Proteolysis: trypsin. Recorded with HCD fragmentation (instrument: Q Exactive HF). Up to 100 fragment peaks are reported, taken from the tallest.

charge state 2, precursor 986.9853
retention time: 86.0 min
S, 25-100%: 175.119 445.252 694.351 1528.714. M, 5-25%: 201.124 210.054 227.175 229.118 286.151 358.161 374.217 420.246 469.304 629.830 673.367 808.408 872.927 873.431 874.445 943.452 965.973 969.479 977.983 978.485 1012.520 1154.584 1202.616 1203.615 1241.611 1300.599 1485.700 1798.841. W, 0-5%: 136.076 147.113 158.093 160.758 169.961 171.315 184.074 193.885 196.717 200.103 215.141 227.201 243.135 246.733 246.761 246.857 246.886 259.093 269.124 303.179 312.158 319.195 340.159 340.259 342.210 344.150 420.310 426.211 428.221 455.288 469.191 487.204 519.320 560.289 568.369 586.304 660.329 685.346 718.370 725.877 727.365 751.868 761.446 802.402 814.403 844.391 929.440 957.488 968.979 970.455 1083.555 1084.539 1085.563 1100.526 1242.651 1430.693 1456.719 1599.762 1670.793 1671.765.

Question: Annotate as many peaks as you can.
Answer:
| m/z | ion |
|---|---|
| 175.119 | y1 +R |
| 303.179 | y2 +Q |
| 374.217 | y3 +A |
| 445.252 | y4 +A |
| 560.289 | y5 +D |
| 673.367 | y6 +L |
| 802.402 | y7 +E |
| 873.431 | y8 +A |
| 586.304 | y11^2 +AAR |
| 629.830 | y12^2 +S |
| 694.351 | y13^2 +E |
| 751.868 | y14^2 +D |
| 808.408 | y15^2 +I |
| 872.927 | y16^2 +E |
| 229.118 | b2 +VE |
| 358.161 | b3 +E |
| 1100.526 | b10 |
| 1300.599 | b12 +AE |
| 1528.714 | b14 +LD |
| 1599.762 | b15 +A |
| 1670.793 | b16 +A |
| 1798.841 | b17 +Q |
| 158.093 | y1-NH3 |
| 286.151 | y2-NH3 |
| 428.221 | y4-NH3 |
| 1012.520 | y9-NH3 |
| 1083.555 | y10-NH3 |
| 1154.584 | y11-NH3 |
| 1241.611 | y12-NH3 |
| 685.346 | y13-H2O^2 |
| 1485.700 | y14-NH3 |
| 201.124 | a2 |
| 977.983 | precursor-H2O^2 |
| 978.485 | precursor-NH3^2 |
| 200.103 | int AQ |
| 215.141 | int EI-CO |
| 243.135 | int EI |
| 259.093 | int EE |
| 487.204 | int EEID |

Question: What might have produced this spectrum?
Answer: VEEIDESAARAELDAAQR (prob. 99%)

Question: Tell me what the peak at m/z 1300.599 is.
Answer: You are looking at b12 at m/z 1300.599, which corresponds to the first 12 residues (VEEIDESAARAE), charge 1+.